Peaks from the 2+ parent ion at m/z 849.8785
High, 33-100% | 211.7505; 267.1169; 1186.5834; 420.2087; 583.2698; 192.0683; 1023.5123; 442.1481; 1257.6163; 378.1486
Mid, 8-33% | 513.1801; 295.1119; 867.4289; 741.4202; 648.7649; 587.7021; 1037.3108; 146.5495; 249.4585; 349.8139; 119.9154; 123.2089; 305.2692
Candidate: M(ox)FM(ox)AYGVNAVYGTDK - confident
Modified residues: oxidation on M1 and oxidation on M3
Molecular formula: C75H111N17O24S2
Calculated mass: 1697.7429 Da
Error: -0.3 ppm
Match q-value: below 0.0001
Protein's organism: Bacillus subtilis
Neutral mass: 1697.742 Da
Peak assignments: 267.1169 [a2]; 295.1119 [b2]; 378.1486 [b3-CH4SO]; 420.2087 [y4]; 442.1481 [b3]; 513.1801 [b4]; 583.2698 [y5]; 867.4289 [y8]; 1023.5123 [y10]; 1186.5834 [y11]; 1257.6163 [y12]

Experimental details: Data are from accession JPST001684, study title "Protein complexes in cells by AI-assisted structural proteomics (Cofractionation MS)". The origin of the sample is Bacillus subtilis subsp. subtilis str. 168. Sample conditions: strain: 168. Peptides were generated by digestion with trypsin. The instrument used was Q Exactive.